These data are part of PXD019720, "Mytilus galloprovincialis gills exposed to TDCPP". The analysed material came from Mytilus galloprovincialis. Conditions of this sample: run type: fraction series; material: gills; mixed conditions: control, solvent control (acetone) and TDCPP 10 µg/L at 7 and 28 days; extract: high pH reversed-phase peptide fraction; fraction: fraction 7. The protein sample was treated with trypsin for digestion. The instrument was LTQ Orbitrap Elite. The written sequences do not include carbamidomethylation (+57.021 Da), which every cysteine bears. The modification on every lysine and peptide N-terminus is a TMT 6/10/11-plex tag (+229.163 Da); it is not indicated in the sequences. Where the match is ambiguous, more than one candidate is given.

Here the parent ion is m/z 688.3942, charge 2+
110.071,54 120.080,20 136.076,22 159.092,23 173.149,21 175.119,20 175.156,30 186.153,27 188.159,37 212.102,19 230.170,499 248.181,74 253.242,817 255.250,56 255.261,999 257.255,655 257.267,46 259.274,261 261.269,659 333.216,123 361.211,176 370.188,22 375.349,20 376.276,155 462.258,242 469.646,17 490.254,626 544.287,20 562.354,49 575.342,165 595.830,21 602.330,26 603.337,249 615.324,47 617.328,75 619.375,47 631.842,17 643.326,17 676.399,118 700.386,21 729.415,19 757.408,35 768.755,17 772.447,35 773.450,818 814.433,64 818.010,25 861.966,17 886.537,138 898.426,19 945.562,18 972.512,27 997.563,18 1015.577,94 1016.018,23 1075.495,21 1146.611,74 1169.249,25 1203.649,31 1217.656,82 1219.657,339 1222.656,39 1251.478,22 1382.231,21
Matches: {"MELPGGWK": "almost certain, 99%"}
Mods: only the fixed ones | Chemical formula: C58[13C]8H104N12[15N]2O15S | Calculated monoisotopic mass: 1374.7735 Da | Precursor error: +0.2 ppm | Cleavages seen: 7 of 7
What each peak is:
110.071,54[n/a] 120.080,20[n/a] 136.076,22[n/a] 159.092,23[imm W] 173.149,21[n/a] 175.119,20[n/a] 175.156,30[n/a] 186.153,27[n/a] 188.159,37[n/a] 212.102,19[internal PGG] 230.170,499[intact tag] 248.181,74[n/a] 253.242,817[n/a] 255.250,56[n/a] 255.261,999[n/a] 257.255,655[n/a] 257.267,46[n/a] 259.274,261[n/a] 261.269,659[n/a] 333.216,123[a1] 361.211,176[b1] 370.188,22[n/a] 375.349,20[n/a] 376.276,155[y1] 462.258,242[a2] 469.646,17[n/a] 490.254,626[b2] 544.287,20[n/a] 562.354,49[y2] 575.342,165[a3] 595.830,21[n/a] 602.330,26[n/a] 603.337,249[b3] 615.324,47[n/a] 617.328,75[n/a] 619.375,47[y3] 631.842,17[n/a] 643.326,17[n/a] 676.399,118[y4] 700.386,21[b4] 729.415,19[a5] 757.408,35[b5] 768.755,17[n/a] 772.447,35[n/a] 773.450,818[y5] 814.433,64[b6] 818.010,25[n/a] 861.966,17[n/a] 886.537,138[y6] 898.426,19[n/a] 945.562,18[n/a] 972.512,27[n/a] 997.563,18[y7-H2O] 1015.577,94[y7] 1016.018,23[n/a] 1075.495,21[n/a] 1146.611,74[n/a] 1169.249,25[n/a] 1203.649,31[n/a] 1217.656,82[n/a] 1219.657,339[n/a] 1222.656,39[n/a] 1251.478,22[n/a] 1382.231,21[n/a]